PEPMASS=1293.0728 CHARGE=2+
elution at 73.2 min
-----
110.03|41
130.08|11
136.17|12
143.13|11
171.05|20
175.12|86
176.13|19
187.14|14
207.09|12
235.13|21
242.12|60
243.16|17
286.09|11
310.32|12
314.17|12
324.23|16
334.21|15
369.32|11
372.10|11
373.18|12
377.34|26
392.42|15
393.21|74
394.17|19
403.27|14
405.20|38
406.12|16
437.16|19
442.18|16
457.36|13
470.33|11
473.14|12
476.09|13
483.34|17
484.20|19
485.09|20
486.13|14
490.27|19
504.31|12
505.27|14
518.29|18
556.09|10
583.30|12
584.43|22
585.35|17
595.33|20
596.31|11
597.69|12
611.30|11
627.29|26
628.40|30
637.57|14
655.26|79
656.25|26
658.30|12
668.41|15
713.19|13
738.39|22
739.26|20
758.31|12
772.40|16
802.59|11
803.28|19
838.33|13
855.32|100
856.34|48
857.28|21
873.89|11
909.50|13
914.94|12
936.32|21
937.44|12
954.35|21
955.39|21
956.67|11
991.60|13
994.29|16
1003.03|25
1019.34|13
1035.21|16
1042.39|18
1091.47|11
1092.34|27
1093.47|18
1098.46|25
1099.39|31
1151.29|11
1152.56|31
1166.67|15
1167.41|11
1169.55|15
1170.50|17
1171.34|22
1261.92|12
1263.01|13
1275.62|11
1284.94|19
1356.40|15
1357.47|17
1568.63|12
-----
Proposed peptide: GIAYLHM(+15.99)SEPDWAGGEPYSDAFR
Confidence: near certain, 99%
Modified residues: oxidation on M7 | Elemental formula: C116H161N29O37S | Calculated mass: 2584.1329 Da | Backbone bonds with an ion: 12 of 22 | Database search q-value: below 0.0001 | Residues whose order the peaks leave open: G1-I2, M7-W12, G14-E16, S19-D20, A21-F22
Fragment assignments: 110.03 (H immonium), 136.17 (Y immonium), 143.13 (a2), 171.05 (b2), 175.12 (y1), 242.12 (b3), 393.21 (y3), 394.17 (y3 13C), 405.20 (b4), 490.27 (a5), 518.29 (b5), 595.33 (y5), 627.29 (a6), 655.26 (b6), 656.25 (b6 13C), 758.31 (y6), 838.33 (y7-NH3), 855.32 (y7), 856.34 (y7 13C), 1098.46 (y10), 1169.55 (y11)

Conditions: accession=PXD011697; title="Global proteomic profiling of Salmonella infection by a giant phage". The sample is from Salmonella phage SPN3US. Sample details: material: cells; medium: M9CA medium with glucose. The protease here was trypsin. Acquired on Orbitrap Fusion Lumos. Fragments were measured at unit resolution, so match them within 0.5 m/z.